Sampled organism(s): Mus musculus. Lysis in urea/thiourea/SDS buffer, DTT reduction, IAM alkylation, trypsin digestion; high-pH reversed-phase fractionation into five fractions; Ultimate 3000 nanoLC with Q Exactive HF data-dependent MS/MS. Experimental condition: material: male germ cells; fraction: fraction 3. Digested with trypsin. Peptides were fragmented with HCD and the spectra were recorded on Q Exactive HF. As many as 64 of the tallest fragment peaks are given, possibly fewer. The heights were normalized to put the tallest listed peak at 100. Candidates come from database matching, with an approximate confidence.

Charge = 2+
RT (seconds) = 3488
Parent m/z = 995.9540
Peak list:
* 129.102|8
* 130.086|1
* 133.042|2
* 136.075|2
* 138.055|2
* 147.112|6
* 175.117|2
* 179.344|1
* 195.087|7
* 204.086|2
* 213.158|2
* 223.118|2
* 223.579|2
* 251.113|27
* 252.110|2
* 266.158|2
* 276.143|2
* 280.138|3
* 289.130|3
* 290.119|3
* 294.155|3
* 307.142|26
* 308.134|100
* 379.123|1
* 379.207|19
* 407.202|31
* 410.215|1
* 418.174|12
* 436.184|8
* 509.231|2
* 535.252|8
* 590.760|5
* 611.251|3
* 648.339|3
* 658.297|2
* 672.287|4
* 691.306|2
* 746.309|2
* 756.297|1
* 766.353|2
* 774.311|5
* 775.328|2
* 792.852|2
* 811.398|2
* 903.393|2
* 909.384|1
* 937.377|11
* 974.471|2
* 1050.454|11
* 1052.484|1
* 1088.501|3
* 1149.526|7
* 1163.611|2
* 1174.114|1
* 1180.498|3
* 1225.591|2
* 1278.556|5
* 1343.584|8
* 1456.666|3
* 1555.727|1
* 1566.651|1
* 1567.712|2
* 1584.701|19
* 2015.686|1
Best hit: (ac)-AHGVPFDHNYYIVEC(cam)K (confidence 0.99)
Modified residues: acetylation on the N-terminus and carbamidomethylation on C15
Molecular formula: C91H127N23O26S
Calculated monoisotopic mass: 1989.9043 Da
Matched intensity: 82%
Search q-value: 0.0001
Species: Mus musculus
Precursor neutral mass: 1989.893 Da
Residues whose order the peaks leave open: A1-H2, P5-D7
Assigned peaks:
y1-H2O 129.102
y1-NH3 130.086
Imm-C(cam) 133.042
Imm-Y 136.075
y1 147.112
internal-HG 195.087
internal-IV 213.158
a2 223.118
b2 251.113
internal-HN 252.110
a3 280.138
y2-H2O 289.130
y2-NH3 290.119
internal-HGV 294.155
y2 307.142
b3 308.134
a4 379.207
b4 407.202
y3-H2O 418.174
y3 436.184
b9^2 509.231
y4 535.252
b10^2 590.760
internal-PFDHN 611.251
y5 648.339
b11^2 672.287
b7 766.353
y12^2 792.852
y6 811.398
b8 903.393
y7 974.471
y8 1088.501
b10 1180.498
y9 1225.591
b11 1343.584
b12 1456.666
b13 1555.727
y12-NH3 1567.712
y12 1584.701